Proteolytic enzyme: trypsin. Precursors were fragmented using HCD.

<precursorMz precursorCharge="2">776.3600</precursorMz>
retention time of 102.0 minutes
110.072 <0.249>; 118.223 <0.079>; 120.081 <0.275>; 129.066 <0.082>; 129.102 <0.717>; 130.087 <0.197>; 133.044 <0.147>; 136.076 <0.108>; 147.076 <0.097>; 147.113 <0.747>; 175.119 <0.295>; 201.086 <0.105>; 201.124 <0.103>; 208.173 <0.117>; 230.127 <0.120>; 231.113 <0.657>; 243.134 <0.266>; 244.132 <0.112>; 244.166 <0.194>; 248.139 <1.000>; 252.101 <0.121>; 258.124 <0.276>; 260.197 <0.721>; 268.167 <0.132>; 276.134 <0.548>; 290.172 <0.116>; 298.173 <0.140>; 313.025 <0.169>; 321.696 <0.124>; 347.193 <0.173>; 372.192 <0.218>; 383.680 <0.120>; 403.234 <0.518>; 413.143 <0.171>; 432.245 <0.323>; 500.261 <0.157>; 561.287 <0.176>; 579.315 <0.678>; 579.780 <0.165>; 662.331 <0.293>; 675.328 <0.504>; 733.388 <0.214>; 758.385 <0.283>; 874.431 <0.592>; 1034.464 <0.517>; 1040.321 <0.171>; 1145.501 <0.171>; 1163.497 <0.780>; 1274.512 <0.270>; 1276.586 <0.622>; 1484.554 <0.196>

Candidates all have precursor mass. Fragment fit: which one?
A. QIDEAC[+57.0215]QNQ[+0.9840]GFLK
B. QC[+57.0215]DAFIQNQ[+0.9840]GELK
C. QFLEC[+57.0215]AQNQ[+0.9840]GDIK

Result: C, QFLEC[+57.0215]AQNQ[+0.9840]GDIK. b and y ions that find a matching peak: 2 for A, 3 for B and 10 for C.

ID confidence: 90%
Other contenders: QFLEC[+57.0215]AQN[+0.9840]QGDIK (prob. 5%)
Assignments under the best match:
  120.081 imm. F
  129.102 y1-H2O
  130.087 y1-NH3
  133.044 imm. C(cam)
  147.113 y1
  243.134 int. LE
  248.139 a2
  258.124 b2-H2O
  260.197 y2
  276.134 b2
  372.192 b3-NH3
  432.245 y4
  561.287 y5
  675.328 y6
  874.431 y8
  1034.464 y9
  1145.501 y10-H2O
  1163.497 y10
  1274.512 b11-H2O
  1276.586 y11